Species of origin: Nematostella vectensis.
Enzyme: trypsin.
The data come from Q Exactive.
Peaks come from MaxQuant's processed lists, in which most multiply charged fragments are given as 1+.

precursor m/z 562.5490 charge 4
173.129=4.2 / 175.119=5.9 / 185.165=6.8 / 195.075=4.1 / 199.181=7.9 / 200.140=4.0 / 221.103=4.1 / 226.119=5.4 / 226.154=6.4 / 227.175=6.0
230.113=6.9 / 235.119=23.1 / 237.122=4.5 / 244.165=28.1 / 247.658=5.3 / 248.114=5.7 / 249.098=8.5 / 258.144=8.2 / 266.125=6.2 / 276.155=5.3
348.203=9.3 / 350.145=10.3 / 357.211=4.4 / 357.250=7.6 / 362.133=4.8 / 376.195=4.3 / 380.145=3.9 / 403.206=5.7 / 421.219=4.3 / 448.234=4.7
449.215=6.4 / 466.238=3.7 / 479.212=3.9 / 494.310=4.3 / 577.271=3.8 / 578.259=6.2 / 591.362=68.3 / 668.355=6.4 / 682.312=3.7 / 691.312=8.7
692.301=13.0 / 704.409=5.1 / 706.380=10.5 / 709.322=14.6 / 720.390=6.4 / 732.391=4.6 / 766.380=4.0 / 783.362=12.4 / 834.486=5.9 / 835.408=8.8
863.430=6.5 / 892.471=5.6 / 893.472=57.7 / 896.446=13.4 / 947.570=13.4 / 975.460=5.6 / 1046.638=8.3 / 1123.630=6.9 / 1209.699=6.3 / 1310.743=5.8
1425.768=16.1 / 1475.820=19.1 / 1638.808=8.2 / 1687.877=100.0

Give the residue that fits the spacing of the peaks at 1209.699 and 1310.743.
Spacing 101.044 -> threonine (T), residue mass 101.048.

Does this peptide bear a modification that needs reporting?
No, none.

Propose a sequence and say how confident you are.
QHTVENLDTYVIKDPHLPK
Match confidence: 99%

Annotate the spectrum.
* 226.154 = y2-H2O
* 235.119 = internal-PH
* 244.165 = y2
* 247.658 = y4²⁺
* 248.114 = b2-H2O
* 249.098 = b2-NH3
* 266.125 = b2
* 348.203 = internal-PHL
* 350.145 = b3-NH3
* 357.211 = internal-IKD
* 357.250 = y3
* 362.133 = internal-DTY-H2O
* 380.145 = internal-DTY
* 448.234 = b4-H2O
* 449.215 = b4-NH3
* 466.238 = b4
* 479.212 = internal-DTYV
* 494.310 = y4
* 577.271 = b5-H2O
* 578.259 = b5-NH3
* 591.362 = y5
* 691.312 = b6-H2O
* 692.301 = b6-NH3
* 706.380 = y6
* 709.322 = b6
* 834.486 = y7
* 947.570 = y8
* 1046.638 = y9
* 1209.699 = y10
* 1310.743 = y11
* 1425.768 = y12
* 1638.808 = b14-H2O

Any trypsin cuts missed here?
The count is 1, after K13.

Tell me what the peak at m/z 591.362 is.
mz=591.362; ion=y5; description=the last 5 residues (PHLPK), charge 1+

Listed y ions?
y2, y3, y4, y5, y6, y7, y8, y9, y10, y11 and y12.